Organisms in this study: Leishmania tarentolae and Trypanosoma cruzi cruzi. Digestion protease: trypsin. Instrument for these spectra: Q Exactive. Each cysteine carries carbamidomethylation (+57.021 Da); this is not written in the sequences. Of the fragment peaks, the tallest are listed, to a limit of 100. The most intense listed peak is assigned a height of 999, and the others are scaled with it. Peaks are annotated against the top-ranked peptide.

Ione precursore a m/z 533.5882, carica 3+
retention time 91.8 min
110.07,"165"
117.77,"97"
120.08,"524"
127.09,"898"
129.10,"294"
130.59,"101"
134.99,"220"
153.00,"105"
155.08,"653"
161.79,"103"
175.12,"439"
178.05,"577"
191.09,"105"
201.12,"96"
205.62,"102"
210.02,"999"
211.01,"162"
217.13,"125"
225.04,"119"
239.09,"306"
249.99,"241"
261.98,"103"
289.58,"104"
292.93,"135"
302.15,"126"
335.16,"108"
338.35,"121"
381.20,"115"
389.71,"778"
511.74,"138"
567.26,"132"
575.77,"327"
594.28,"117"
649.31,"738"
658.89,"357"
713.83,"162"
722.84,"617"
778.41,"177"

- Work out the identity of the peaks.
  m/z 175.12: y1
m/z 778.41: y5
m/z 389.71: y5^2
m/z 511.74: y7^2
m/z 575.77: y8^2
m/z 649.31: y9^2
m/z 722.84: y10^2
m/z 155.08: b2
m/z 302.15: b3
m/z 381.20: y5-NH3^2
m/z 567.26: y8-NH3^2
m/z 713.83: y10-H2O^2
m/z 127.09: a2
m/z 110.07: immonium H
m/z 120.08: immonium F

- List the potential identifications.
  {"GPFFQEDHYFRR": "very strong, 99%"}

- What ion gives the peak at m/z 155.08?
  Peak m/z 155.08 -> b2: the first 2 residues (GP), charge 1+.

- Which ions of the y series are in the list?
  y1, y5, y7, y8, y9 and y10.